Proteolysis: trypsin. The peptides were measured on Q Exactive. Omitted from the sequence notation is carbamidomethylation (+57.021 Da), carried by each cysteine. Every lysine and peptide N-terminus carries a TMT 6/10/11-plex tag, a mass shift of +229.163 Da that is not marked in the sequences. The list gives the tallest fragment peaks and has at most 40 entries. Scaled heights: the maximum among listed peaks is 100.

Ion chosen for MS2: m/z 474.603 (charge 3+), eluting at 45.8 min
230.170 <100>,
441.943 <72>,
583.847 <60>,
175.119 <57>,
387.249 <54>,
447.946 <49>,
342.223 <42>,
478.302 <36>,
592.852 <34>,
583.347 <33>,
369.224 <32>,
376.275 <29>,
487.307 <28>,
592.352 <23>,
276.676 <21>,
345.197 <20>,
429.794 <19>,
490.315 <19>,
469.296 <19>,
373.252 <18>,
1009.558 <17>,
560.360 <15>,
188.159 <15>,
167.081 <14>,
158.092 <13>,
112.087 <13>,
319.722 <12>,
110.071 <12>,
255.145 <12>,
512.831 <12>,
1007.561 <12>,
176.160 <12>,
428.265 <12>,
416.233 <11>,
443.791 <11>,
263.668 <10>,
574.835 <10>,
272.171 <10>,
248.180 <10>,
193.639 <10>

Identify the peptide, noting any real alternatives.
DAKIS(ph)PPR
Confidence in the match: 0.99

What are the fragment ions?
y(1) = 175.12; y(2) = 272.17; y(3) = 369.22; b(1) = 345.20; b(2) = 416.23; b(3)++ = 387.25; b(4)++ = 443.79; y(1)-NH3 = 158.09; y(2)-NH3 = 255.15; y(7)-H3PO4++ = 490.32; b(5)-H3PO4++ = 478.30; parent-H3PO4+++ = 441.94; imm. R-NH3 = 112.09; tag ion = 230.17

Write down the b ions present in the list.
b1, b2, b3 and b4.

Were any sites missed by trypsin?
1, located after K3.

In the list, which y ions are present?
y1, y2 and y3.

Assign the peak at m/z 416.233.
m/z 416.233 is assigned as b(2), that is, the first 2 residues (DA), charge 1+.